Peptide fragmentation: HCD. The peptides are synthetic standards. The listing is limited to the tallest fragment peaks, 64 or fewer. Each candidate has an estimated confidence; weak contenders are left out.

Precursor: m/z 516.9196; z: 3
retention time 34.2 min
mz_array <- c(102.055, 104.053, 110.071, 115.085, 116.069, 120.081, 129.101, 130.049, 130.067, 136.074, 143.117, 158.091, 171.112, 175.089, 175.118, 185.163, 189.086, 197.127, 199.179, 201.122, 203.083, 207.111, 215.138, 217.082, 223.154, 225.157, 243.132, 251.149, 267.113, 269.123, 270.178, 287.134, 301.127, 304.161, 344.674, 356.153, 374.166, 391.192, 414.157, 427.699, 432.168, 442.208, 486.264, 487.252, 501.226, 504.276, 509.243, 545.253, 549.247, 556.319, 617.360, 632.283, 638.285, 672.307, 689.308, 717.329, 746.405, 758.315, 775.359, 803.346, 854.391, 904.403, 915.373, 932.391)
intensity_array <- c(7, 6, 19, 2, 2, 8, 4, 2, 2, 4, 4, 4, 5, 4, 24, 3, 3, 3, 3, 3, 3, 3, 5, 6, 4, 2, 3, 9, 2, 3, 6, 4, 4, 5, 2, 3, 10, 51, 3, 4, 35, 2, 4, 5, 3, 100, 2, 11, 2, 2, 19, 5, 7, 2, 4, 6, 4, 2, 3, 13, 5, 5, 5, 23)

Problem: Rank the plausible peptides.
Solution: {"MYHLSGNEIISER": "secure, 99%"}

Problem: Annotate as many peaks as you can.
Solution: 102.055 -> immonium E | 104.053 -> immonium M | 110.071 -> immonium H | 136.074 -> immonium Y | 158.091 -> y1-17 | 175.118 -> y1 | 189.086 -> int(SE-28) | 201.122 -> int(LS) | 215.138 -> int(EI-28) | 217.082 -> int(SE) | 223.154 -> int(HL-28) | 243.132 -> int(EI) | 251.149 -> int(HL) | 267.113 -> a2 | 287.134 -> y2-17 | 301.127 -> int(YH) | 304.161 -> y2 | 374.166 -> y3-17 | 391.192 -> y3 | 414.157 -> b3-18 | 432.168 -> b3 | 486.264 -> y4-18 | 487.252 -> y4-17 | 504.276 -> y4 | 545.253 -> b4 | 617.360 -> y5 | 632.283 -> b5 | 689.308 -> b6 | 746.405 -> y6 | 775.359 -> a7 | 803.346 -> b7 | 932.391 -> b8

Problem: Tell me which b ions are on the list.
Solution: b3, b4, b5, b6, b7 and b8.

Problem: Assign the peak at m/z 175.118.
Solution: Peak at m/z 175.118, assigned y1: the last residue (R), charge 1+.